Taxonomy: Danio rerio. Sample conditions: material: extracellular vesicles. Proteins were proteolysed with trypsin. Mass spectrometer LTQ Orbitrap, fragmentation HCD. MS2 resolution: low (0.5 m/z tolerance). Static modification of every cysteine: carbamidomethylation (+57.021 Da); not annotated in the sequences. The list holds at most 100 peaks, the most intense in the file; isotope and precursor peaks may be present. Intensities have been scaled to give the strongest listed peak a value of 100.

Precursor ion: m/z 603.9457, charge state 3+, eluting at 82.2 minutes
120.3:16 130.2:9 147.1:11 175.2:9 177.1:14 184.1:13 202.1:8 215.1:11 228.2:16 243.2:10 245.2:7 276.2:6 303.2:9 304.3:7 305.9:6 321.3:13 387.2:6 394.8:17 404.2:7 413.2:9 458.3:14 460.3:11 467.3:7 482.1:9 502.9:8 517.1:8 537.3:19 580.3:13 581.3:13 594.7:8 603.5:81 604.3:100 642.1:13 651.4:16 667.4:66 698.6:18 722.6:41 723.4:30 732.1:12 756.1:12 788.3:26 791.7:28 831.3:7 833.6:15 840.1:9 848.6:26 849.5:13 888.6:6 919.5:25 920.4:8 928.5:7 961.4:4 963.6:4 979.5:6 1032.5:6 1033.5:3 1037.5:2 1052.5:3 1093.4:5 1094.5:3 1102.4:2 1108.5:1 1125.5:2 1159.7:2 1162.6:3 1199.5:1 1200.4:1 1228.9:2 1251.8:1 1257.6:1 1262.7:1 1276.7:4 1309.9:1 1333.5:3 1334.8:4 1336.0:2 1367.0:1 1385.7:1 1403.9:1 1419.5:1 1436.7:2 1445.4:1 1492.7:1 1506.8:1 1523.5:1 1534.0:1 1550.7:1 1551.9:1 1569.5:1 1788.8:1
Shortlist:
- GSGFQGDEIMHAIYER - near certain, 99%
Modifications: none
Molecular formula: C78H116N22O26S
Theoretical neutral mass: 1808.8152 Da
Error: +0.0 ppm
Matched intensity: 38%
Cleavages seen: 13 of 15
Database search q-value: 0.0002
Organism: Danio rerio
Observed mass: 1808.815 Da
Fragment matches: 120.3 [imm(F)] | 175.2 [y1] | 184.1 [b3-H2O] | 202.1 [b3] | 394.8 [y6²⁺] | 460.3 [y7²⁺ or b5-NH3] | 467.3 [y3] | 502.9 [b10-H2O²⁺] | 517.1 [y8²⁺] | 537.3 [y13³⁺] | 580.3 [y4] | 581.3 [y9²⁺] | 651.4 [y5] | 667.4 [y11²⁺] | 722.6 [y12-H2O²⁺] | 788.3 [y6] | 833.6 [y14²⁺] | 919.5 [y7] | 920.4 [y7 iso1] | 1032.5 [y8] | 1033.5 [y8 iso1] | 1159.7 [b11] | 1276.7 [y10] | 1333.5 [y11] | 1506.8 [b14]